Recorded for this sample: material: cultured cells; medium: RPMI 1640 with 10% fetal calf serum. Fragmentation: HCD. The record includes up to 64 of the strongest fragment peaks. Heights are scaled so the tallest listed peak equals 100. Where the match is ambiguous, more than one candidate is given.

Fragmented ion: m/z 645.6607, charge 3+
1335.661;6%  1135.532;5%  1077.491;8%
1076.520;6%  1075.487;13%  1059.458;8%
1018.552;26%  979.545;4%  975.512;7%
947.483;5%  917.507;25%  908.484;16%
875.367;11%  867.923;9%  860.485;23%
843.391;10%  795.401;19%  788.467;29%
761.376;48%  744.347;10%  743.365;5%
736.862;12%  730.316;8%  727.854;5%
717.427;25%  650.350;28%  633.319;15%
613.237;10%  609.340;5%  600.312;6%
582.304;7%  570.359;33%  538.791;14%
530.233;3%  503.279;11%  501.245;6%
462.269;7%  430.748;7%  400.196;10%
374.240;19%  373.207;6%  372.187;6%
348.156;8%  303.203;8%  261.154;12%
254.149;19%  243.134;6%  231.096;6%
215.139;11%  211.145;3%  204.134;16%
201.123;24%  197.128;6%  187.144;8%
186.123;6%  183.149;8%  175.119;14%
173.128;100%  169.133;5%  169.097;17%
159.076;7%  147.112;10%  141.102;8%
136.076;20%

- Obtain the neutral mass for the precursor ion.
  The m/z less the proton mass (1.00728), all multiplied by 3, is 1933.960 Da.

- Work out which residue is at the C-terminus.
  Lysine, written K.

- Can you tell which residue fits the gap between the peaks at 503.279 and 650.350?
  The peaks are 147.071 apart, matching phenylalanine (F) with residue mass 147.068.

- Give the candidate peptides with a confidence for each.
  SIYVHTVC(cam)DPLFEAVGK
Match confidence: 99%

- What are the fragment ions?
  Y immonium at 136.076 | y1 at 147.112 | a2 at 173.128 | internal-PL-CO at 183.149 | y2-H2O at 186.123 | b2 at 201.123 | y2 at 204.134 | internal-PL at 211.145 | y3 at 303.203 | internal-FEA at 348.156 | y4 at 374.240 | internal-YVH at 400.196 | y8(2+) at 430.748 | internal-YVHT at 501.245 | y5 at 503.279 | b5-H2O at 582.304 | b5 at 600.312 | y6-NH3 at 633.319 | y6 at 650.350 | y13-H2O(2+) at 727.854 | y13(2+) at 736.862 | y8 at 860.485 | y15(2+) at 867.923 | y9 at 975.512 | b9 at 1075.487 | y10 at 1135.532 | y12 at 1335.661

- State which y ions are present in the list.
  y1, y2, y3, y4, y5, y6, y8, y9, y10, y12, y13 and y15.

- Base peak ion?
  m/z 173.128 is identified as a2, representing the first 2 residues (SI), charge 1+, minus CO.